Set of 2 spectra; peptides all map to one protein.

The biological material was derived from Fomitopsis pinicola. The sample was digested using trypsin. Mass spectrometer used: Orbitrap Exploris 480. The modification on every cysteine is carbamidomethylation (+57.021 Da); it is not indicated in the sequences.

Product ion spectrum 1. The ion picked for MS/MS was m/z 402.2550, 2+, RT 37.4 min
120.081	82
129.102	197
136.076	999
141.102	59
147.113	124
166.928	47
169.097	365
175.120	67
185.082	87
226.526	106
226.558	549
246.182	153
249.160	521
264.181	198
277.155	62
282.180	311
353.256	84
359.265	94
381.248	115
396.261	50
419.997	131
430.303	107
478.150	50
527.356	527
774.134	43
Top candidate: LYPAIVK
Assignment confidence: 99%
What each peak is: [(129.102, "y1-H2O"), (136.076, "imm Y"), (141.102, "internal-PA-CO"), (147.113, "y1"), (169.097, "internal-PA"), (246.182, "y2"), (249.160, "a2"), (264.181, "y5^2+"), (277.155, "b2"), (282.180, "internal-PAI"), (359.265, "y3"), (381.248, "internal-PAIV"), (430.303, "y4"), (527.356, "y5")]

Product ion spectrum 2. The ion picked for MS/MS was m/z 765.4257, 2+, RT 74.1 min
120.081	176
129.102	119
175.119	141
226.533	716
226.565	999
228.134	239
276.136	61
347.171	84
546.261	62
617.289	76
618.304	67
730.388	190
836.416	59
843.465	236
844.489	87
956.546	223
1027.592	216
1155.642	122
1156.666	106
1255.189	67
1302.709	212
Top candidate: VQFQALLLANEQR
Assignment confidence: 99%
What each peak is: [(120.081, "imm F"), (175.119, "y1"), (228.134, "b2"), (347.171, "internal-FQA"), (546.261, "y4"), (617.289, "y5"), (730.388, "y6"), (843.465, "y7"), (956.546, "y8"), (1027.592, "y9"), (1155.642, "y10"), (1302.709, "y11")]

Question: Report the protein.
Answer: Signal recognition particle subunit SRP68 (FOMPIDRAFT_1051844, S8FI71, Fomitopsis schrenkii).

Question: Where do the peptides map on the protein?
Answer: VQFQALLLANEQR (10-22), LYPAIVK (431-437).

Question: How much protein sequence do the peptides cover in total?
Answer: They account for 20 of the protein's 647 residues (3%).